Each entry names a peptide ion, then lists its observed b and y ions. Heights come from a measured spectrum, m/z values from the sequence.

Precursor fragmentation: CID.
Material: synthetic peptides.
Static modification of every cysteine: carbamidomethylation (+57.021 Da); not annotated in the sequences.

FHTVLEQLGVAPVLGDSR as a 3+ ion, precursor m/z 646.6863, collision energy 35
mz=189.093, ab=1, label=y3^2+;
mz=193.595, ab=1, label=b3^2+;
mz=243.129, ab=2, label=b4^2+;
mz=262.151, ab=11, label=y2;
mz=274.145, ab=1, label=y5^2+;
mz=285.135, ab=1, label=b2;
mz=323.680, ab=1, label=y6^2+;
mz=364.192, ab=1, label=b6^2+;
mz=372.206, ab=24, label=y7^2+;
mz=377.178, ab=3, label=y3;
mz=386.182, ab=1, label=b3;
mz=407.725, ab=18, label=y8^2+;
mz=428.222, ab=3, label=b7^2+;
mz=434.199, ab=27, label=y4;
mz=457.259, ab=4, label=y9^2+;
mz=484.764, ab=14, label=b8^2+;
mz=485.251, ab=14, label=b4;
mz=485.769, ab=6, label=y10^2+;
mz=513.274, ab=9, label=b9^2+;
mz=542.311, ab=10, label=y11^2+;
mz=547.283, ab=13, label=y5;
mz=562.809, ab=51, label=b10^2+;
mz=598.327, ab=87, label=b11^2+;
mz=598.335, ab=87, label=b5;
mz=606.341, ab=4, label=y12^2+;
mz=696.388, ab=15, label=b13^2+;
mz=727.377, ab=4, label=b6;
mz=727.404, ab=4, label=y14^2+;
mz=743.405, ab=100, label=y7;
mz=752.930, ab=43, label=b14^2+;
mz=781.440, ab=9, label=b15^2+;
mz=814.442, ab=30, label=y8;
mz=827.462, ab=1, label=y16^2+;
mz=838.954, ab=6, label=b16^2+;
mz=855.436, ab=10, label=b7;
mz=882.470, ab=3, label=b17^2+;
mz=895.992, ab=7, label=y17^2+;
mz=913.510, ab=7, label=y9;
mz=968.520, ab=4, label=b8;
mz=970.532, ab=12, label=y10;
mz=1025.542, ab=6, label=b9;
mz=1083.616, ab=2, label=y11;
mz=1124.610, ab=7, label=b10;
mz=1195.647, ab=10, label=b11;
mz=1211.674, ab=1, label=y12;
mz=1391.768, ab=1, label=b13

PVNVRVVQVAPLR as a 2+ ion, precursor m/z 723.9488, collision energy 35
mz=288.203, ab=6, label=y2;
mz=311.171, ab=18, label=b3;
mz=333.208, ab=3, label=b6^2+;
mz=342.214, ab=2, label=y6^2+;
mz=382.742, ab=13, label=b7^2+;
mz=385.256, ab=30, label=y3;
mz=410.240, ab=10, label=b4;
mz=441.282, ab=6, label=y8^2+;
mz=446.772, ab=20, label=b8^2+;
mz=456.293, ab=33, label=y4;
mz=496.306, ab=9, label=b9^2+;
mz=519.333, ab=9, label=y9^2+;
mz=555.361, ab=26, label=y5;
mz=566.341, ab=29, label=b5;
mz=568.867, ab=24, label=y10^2+;
mz=580.351, ab=8, label=b11^2+;
mz=625.888, ab=13, label=y11^2+;
mz=665.409, ab=20, label=b6;
mz=675.422, ab=8, label=y12^2+;
mz=683.420, ab=29, label=y6;
mz=764.478, ab=17, label=b7;
mz=782.488, ab=47, label=y7;
mz=881.557, ab=67, label=y8;
mz=892.536, ab=24, label=b8;
mz=991.605, ab=28, label=b9;
mz=1037.658, ab=3, label=y9;
mz=1062.642, ab=100, label=b10;
mz=1136.726, ab=1, label=y10;
mz=1159.695, ab=3, label=b11;
mz=1250.769, ab=1, label=y11;
mz=1272.779, ab=42, label=b12

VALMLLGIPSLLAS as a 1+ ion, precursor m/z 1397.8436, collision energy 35
mz=415.237, ab=1, label=b4;
mz=528.321, ab=1, label=b5;
mz=587.340, ab=20, label=y6;
mz=641.405, ab=8, label=b6;
mz=698.427, ab=33, label=b7;
mz=700.424, ab=3, label=y7;
mz=757.445, ab=7, label=y8;
mz=811.511, ab=100, label=b8;
mz=908.564, ab=2, label=b9;
mz=983.614, ab=1, label=y10;
mz=995.596, ab=22, label=b10;
mz=1108.680, ab=68, label=b11;
mz=1114.654, ab=1, label=y11;
mz=1221.764, ab=41, label=b12;
mz=1227.738, ab=3, label=y12;
mz=1292.801, ab=68, label=b13

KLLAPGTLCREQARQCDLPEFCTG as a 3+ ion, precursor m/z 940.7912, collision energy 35
mz=337.118, ab=3, label=y3;
mz=341.218, ab=1, label=b7^2+;
mz=355.270, ab=1, label=b3;
mz=426.307, ab=8, label=b4;
mz=484.186, ab=1, label=y4;
mz=523.360, ab=1, label=b5;
mz=580.382, ab=1, label=b6;
mz=613.229, ab=1, label=y5;
mz=620.348, ab=1, label=b11^2+;
mz=681.429, ab=1, label=b7;
mz=684.377, ab=1, label=b12^2+;
mz=710.281, ab=9, label=y6;
mz=727.314, ab=1, label=y12^2+;
mz=791.343, ab=1, label=y13^2+;
mz=794.513, ab=1, label=b8;
mz=797.946, ab=2, label=b14^2+;
mz=823.365, ab=17, label=y7;
mz=861.975, ab=1, label=b15^2+;
mz=941.991, ab=1, label=b16^2+;
mz=954.544, ab=1, label=b9;
mz=999.504, ab=39, label=b17^2+;
mz=1013.930, ab=1, label=y16^2+;
mz=1056.046, ab=22, label=b18^2+;
mz=1070.472, ab=2, label=y17^2+;
mz=1098.423, ab=1, label=y9;
mz=1104.572, ab=2, label=b19^2+;
mz=1110.645, ab=2, label=b10;
mz=1120.996, ab=1, label=y18^2+;
mz=1149.507, ab=4, label=y19^2+;
mz=1169.094, ab=15, label=b20^2+;
mz=1198.033, ab=100, label=y20^2+;
mz=1226.482, ab=1, label=y10;
mz=1233.552, ab=37, label=y21^2+;
mz=1239.688, ab=1, label=b11;
mz=1242.628, ab=12, label=b21^2+;
mz=1290.094, ab=58, label=y22^2+;
mz=1322.643, ab=2, label=b22^2+;
mz=1346.636, ab=37, label=y23^2+;
mz=1367.746, ab=1, label=b12;
mz=1382.583, ab=1, label=y11;
mz=1438.783, ab=1, label=b13;
mz=1453.620, ab=1, label=y12;
mz=1581.678, ab=1, label=y13;
mz=1594.885, ab=1, label=b14;
mz=1710.721, ab=1, label=y14

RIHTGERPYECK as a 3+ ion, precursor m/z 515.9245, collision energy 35
mz=147.113, ab=1, label=y1;
mz=154.075, ab=1, label=y2^2+;
mz=204.129, ab=1, label=b3^2+;
mz=218.597, ab=1, label=y3^2+;
mz=254.653, ab=1, label=b4^2+;
mz=270.192, ab=1, label=b2;
mz=300.128, ab=1, label=y4^2+;
mz=307.143, ab=36, label=y2;
mz=347.685, ab=1, label=b6^2+;
mz=348.655, ab=1, label=y5^2+;
mz=407.251, ab=5, label=b3;
mz=425.736, ab=15, label=b7^2+;
mz=426.705, ab=8, label=y6^2+;
mz=474.262, ab=2, label=b8^2+;
mz=508.299, ab=2, label=b4;
mz=519.737, ab=1, label=y8^2+;
mz=555.794, ab=10, label=b9^2+;
mz=565.320, ab=2, label=b5;
mz=570.261, ab=3, label=y9^2+;
mz=599.249, ab=2, label=y4;
mz=620.315, ab=100, label=b10^2+;
mz=638.791, ab=4, label=y10^2+;
mz=694.363, ab=6, label=b6;
mz=695.333, ab=6, label=y11^2+;
mz=696.302, ab=10, label=y5;
mz=700.330, ab=29, label=b11^2+;
mz=850.464, ab=1, label=b7;
mz=852.403, ab=1, label=y6;
mz=947.517, ab=1, label=b8;
mz=981.446, ab=1, label=y7;
mz=1038.467, ab=1, label=y8;
mz=1139.515, ab=1, label=y9;
mz=1276.574, ab=1, label=y10

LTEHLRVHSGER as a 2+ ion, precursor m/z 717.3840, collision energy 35
mz=215.139, ab=1, label=b2;
mz=304.162, ab=1, label=y2;
mz=342.675, ab=1, label=y6^2+;
mz=344.182, ab=1, label=b3;
mz=361.183, ab=4, label=y3;
mz=448.215, ab=12, label=y4;
mz=477.267, ab=3, label=y8^2+;
mz=481.241, ab=6, label=b4;
mz=493.780, ab=3, label=b8^2+;
mz=537.296, ab=17, label=b9^2+;
mz=545.797, ab=100, label=y9^2+;
mz=565.807, ab=1, label=b10^2+;
mz=585.274, ab=23, label=y5;
mz=594.325, ab=13, label=b5;
mz=610.318, ab=8, label=y10^2+;
mz=630.328, ab=15, label=b11^2+;
mz=660.842, ab=8, label=y11^2+;
mz=684.342, ab=34, label=y6;
mz=750.426, ab=16, label=b6;
mz=840.443, ab=2, label=y7;
mz=849.494, ab=10, label=b7;
mz=953.528, ab=3, label=y8;
mz=986.553, ab=18, label=b8;
mz=1073.585, ab=6, label=b9;
mz=1090.586, ab=2, label=y9;
mz=1130.607, ab=4, label=b10;
mz=1219.629, ab=1, label=y10;
mz=1259.649, ab=39, label=b11